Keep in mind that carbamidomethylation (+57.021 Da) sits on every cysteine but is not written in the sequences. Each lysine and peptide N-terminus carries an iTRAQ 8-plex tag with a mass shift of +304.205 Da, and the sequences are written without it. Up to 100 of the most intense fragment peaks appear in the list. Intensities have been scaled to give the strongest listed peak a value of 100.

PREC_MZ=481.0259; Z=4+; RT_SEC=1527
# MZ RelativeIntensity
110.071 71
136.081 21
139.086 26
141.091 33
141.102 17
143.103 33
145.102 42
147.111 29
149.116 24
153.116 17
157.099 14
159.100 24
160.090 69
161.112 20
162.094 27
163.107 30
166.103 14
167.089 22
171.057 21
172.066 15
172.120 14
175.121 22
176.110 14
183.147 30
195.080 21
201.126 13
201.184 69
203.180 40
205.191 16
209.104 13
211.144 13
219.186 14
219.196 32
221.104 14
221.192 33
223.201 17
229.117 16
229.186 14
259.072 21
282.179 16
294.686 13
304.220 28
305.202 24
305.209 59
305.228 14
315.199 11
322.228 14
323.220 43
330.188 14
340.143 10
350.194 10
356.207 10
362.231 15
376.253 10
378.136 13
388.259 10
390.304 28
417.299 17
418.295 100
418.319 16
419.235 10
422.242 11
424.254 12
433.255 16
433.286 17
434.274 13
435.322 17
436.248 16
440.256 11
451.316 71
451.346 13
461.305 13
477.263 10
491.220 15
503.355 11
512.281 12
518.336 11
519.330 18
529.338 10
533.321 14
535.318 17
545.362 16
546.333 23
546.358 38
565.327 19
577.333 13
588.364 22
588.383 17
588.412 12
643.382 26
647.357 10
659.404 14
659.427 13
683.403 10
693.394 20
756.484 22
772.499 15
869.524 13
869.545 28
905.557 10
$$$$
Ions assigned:
110.071: imm(H)
282.179: int. PLA
294.686: y2^2
390.304: a1
418.295: b1
451.316: y1
529.338: b2-NH3
546.358: b2
565.327: y7^2
588.383: y2
659.404: y3
693.394: b3
772.499: y4
869.545: y5
Best candidate: LQM[Oxidation]VEMPLAHK
Certainty: 95%
Mods: oxidation on M3
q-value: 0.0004
From protein: Serpin H1 (Serpinh1, P19324)
Residues: 252-262
Organism: Mus musculus
Observed mass: 1920.074 Da
Residues the ladder does not order: E5-M6

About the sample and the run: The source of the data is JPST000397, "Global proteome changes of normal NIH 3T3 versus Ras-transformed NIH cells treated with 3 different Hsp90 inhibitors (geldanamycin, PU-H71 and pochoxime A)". The sample was prepared from Mus musculus. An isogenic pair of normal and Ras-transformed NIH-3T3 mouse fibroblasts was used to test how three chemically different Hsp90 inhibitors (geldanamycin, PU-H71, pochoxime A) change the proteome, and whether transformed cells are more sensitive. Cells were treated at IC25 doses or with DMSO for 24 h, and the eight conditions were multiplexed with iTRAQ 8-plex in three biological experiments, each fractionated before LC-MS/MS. The sample: material: cultured fibroblast cells; time: 24 h treatment; medium: DMEM with 10% fetal bovine serum; mixed in run: normal NIH-3T3 and Ras-transformed NIH-3T3 cells treated with vehicle (DMSO), geldanamycin, PU-H71 or pochoxime A. Digestion was done with trypsin. Note that the instrument was TripleTOF 5600.